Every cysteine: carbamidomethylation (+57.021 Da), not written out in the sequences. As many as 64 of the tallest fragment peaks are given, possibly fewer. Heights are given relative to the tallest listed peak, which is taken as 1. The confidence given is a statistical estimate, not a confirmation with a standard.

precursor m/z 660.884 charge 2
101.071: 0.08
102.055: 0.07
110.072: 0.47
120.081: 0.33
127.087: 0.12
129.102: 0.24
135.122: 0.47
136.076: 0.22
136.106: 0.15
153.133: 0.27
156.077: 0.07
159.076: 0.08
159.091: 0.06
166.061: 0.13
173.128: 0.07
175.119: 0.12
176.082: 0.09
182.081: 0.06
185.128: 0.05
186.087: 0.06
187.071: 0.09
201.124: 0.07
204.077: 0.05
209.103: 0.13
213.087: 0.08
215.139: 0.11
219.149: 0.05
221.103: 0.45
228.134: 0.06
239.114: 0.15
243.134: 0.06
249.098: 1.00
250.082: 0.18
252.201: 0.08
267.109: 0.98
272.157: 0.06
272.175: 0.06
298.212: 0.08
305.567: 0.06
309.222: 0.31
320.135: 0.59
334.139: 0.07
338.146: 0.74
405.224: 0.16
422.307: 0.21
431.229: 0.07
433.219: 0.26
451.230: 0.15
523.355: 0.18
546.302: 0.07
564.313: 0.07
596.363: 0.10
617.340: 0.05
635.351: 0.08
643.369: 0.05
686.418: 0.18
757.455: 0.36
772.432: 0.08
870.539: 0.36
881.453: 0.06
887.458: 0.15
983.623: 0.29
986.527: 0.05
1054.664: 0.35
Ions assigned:
153.133: y1 +K(+6.02)
252.201: y2 +V
309.222: y3 +G
422.307: y4 +L
523.355: y5 +T
686.418: y6 +Y
757.455: y7 +A
870.539: y8 +L
983.623: y9 +L
1054.664: y10 +A
596.363: y11(2+) +H
267.109: b2 +EH
338.146: b3 +A
451.230: b4 +L
564.313: b5 +L
635.351: b6 +A
135.122: y1-18
136.106: y1-17
249.098: b2-18
320.135: b3-18
433.219: b4-18
546.302: b5-18
617.340: b6-18
881.453: b8-18
102.055: a1
239.114: a2
185.128: int(AL)
209.103: int(HA)
215.139: int(TL)
298.212: int(ALL)
110.072: immonium H
136.076: immonium Y
Sequence: EHALLAYTLGVK(+6.02) [99%]
Elemental formula: C55[13C]6H99N15O17 | Calculated mass: 1319.7545 Da | Share of listed intensity explained: 72% | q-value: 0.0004 | Precursor neutral mass: 1319.753 Da

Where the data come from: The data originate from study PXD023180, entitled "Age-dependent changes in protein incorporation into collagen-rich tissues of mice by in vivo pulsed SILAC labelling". Sample source (organism): Mus musculus. Sample details: treatment: pulsed SILAC heavy lysine diet. Protease for the digest: trypsin. Fragmentation mode: HCD.